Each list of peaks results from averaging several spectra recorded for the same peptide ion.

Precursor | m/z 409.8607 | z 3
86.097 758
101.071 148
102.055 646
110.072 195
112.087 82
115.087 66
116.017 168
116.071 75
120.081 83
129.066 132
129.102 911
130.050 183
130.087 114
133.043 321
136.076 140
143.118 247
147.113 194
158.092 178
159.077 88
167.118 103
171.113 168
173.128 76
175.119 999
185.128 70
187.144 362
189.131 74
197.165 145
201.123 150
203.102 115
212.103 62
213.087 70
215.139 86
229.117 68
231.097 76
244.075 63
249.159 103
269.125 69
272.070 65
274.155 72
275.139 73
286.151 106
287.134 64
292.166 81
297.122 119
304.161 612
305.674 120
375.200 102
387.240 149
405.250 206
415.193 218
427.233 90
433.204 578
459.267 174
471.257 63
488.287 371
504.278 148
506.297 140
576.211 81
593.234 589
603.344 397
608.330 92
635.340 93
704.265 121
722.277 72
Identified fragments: 86.097 (Imm-L/I) | 102.055 (Imm-E) | 112.087 (Imm-R-NH3) | 133.043 (Imm-C(cam)) | 136.076 (Imm-Y) | 158.092 (y1-NH3+) | 175.119 (y1+) | 187.144 (int(IT-CO)) | 203.102 (int(TE-CO)) | 213.087 (int(TE-H2O)) | 215.139 (int(IT)) | 231.097 (int(TE)) | 274.155 (b2-H2O+) | 275.139 (b2-NH3+) | 286.151 (y2-H2O+) | 287.134 (y2-NH3+) | 292.166 (b2+) | 297.122 (y4++) | 304.161 (y2+) | 387.240 (b3-H2O+) | 405.250 (b3+) | 415.193 (y3-H2O+) | 433.204 (y3+) | 488.287 (b4-H2O+) | 506.297 (b4+) | 576.211 (y4-NH3+) | 593.234 (y4+) | 635.340 (b5+) | 704.265 (y5-H2O+) | 722.277 (y5+)
Peptide matches:
- KYITEC[+57.0215]EER, 0.99
Share of listed intensity explained: 60%; Protein match: Uncharacterized protein YcgB (ycgB, P29013)

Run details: The sample was prepared from Escherichia coli. Spectra were acquired by HCD fragmentation.